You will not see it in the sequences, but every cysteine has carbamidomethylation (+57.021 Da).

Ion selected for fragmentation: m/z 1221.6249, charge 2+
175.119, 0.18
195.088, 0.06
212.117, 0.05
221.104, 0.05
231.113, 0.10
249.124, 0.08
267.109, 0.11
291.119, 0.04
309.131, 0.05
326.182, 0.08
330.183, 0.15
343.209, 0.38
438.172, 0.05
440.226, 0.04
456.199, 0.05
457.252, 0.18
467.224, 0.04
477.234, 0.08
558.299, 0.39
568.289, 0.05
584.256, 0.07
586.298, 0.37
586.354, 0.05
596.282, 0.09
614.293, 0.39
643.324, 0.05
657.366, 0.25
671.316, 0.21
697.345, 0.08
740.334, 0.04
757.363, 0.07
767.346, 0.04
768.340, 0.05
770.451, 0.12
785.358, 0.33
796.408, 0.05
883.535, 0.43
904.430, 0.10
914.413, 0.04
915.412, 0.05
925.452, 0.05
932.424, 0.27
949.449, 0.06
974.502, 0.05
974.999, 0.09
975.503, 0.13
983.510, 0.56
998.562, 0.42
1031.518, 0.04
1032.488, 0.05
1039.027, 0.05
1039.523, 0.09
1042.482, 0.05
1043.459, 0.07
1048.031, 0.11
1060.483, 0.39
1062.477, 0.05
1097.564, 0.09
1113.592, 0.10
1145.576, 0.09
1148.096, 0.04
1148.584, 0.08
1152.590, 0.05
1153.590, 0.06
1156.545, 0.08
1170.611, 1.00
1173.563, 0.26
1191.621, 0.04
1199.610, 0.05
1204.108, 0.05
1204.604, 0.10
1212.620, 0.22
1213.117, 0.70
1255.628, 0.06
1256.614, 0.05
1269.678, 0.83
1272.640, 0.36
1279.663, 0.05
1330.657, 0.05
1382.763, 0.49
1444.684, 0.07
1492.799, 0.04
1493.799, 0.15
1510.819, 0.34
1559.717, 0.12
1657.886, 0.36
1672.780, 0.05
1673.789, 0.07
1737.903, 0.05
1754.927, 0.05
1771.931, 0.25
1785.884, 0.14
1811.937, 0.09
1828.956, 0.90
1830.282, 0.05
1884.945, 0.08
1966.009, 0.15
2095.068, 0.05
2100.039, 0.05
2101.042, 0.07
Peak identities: 175.119 -> y1 +R; 343.209 -> y3 +PA; 457.252 -> y4 +N; 558.299 -> y5 +T; 657.366 -> y6 +V; 770.451 -> y7 +L; 883.535 -> y8 +L; 998.562 -> y9 +D; 1113.592 -> y10 +D; 1170.611 -> y11 +G; 1269.678 -> y12 +V; 1382.763 -> y13 +I; 1510.819 -> y14 +Q; 1657.886 -> y15 +F; 1771.931 -> y16 +N; 1828.956 -> y17 +G; 1966.009 -> y18 +H; 983.510 -> y18²⁺; 2095.068 -> y19 +E; 1048.031 -> y19²⁺; 1097.564 -> y20²⁺ +V; 1148.096 -> y21²⁺ +T; 249.124 -> b2 +FT; 477.234 -> b4 +VE; 614.293 -> b5 +H; 671.316 -> b6 +G; 785.358 -> b7 +N; 932.424 -> b8 +F; 1060.483 -> b9 +Q; 1173.563 -> b10 +I; 1272.640 -> b11 +V; 1444.684 -> b13 +GD; 1559.717 -> b14 +D; 1785.884 -> b16 +LL; 1884.945 -> b17 +V; 2100.039 -> b19 +TN; 326.182 -> y3-NH3; 440.226 -> y4-NH3; 1152.590 -> y11-H2O; 1153.590 -> y11-NH3; 1492.799 -> y14-H2O; 1493.799 -> y14-NH3; 1811.937 -> y17-NH3; 974.502 -> y18-H2O²⁺; 974.999 -> y18-NH3²⁺; 1039.027 -> y19-H2O²⁺; 1039.523 -> y19-NH3²⁺; 231.113 -> b2-H2O; 330.183 -> b3-H2O; 596.282 -> b5-H2O; 767.346 -> b7-H2O; 914.413 -> b8-H2O; 1042.482 -> b9-H2O; 1043.459 -> b9-NH3; 1156.545 -> b10-NH3; 586.298 -> a5; 643.324 -> a6; 757.363 -> a7; 904.430 -> a8; 1032.488 -> a9; 1145.576 -> a10; 1212.620 -> precursor-H2O²⁺; 1213.117 -> precursor-NH3²⁺; 195.088 -> int HG; 267.109 -> int EH; 309.131 -> int HGN; 438.172 -> int EHGN; 456.199 -> int HGNF; 467.224 -> int TVEH; 975.503 -> y18-NH3²⁺ M+1; 2101.042 -> b19 M+1
Top hit: FTVEHGNFQIVGDDLLVTNPAR
Estimated probability: 99%
Not ruled out: -
PTMs: none; Theoretical neutral mass: 2441.2339 Da; Error: +0.5 ppm; Share of listed intensity explained: 90%; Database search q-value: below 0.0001; Protein's organism: Entamoeba histolytica; Measured neutral mass: 2441.235 Da; Order taken from the database: P20-A21

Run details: Biological source: Entamoeba histolytica HM-1:IMSS. Experimental condition: strain: HM-1:IMSS; material: trophozoites; genotype: HA-EhRacM overexpression; treatment: DSP crosslinking; medium: BIS medium; extract: anti-HA co-immunoprecipitation eluate. Digest: trypsin. Instrument for these spectra: Orbitrap Fusion Lumos.